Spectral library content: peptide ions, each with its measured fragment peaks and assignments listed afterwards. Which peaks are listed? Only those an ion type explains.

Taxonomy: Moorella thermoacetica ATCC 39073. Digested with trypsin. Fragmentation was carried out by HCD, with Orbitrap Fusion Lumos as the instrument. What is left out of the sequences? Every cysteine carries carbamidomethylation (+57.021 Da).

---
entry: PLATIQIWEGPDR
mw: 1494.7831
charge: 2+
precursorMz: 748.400
mzs: [158.093,175.119,183.149,211.144,282.182,365.219,373.150,383.230,444.222,478.304,573.263,624.372,759.342,872.426,983.456,1000.485,1113.570,1214.616,1285.656]
intensities: [8,57,100,76,39,36,13,25,45,11,16,8,49,36,17,64,35,41,63]
assignment: ["y1-NH3","y1","a2","b2","b3","b4-H2O","WEG internal","b4","y4","b5-H2O","y5","b6","y6","y7","y8-NH3","y8","y9","y10","y11"]
Confidence: 99%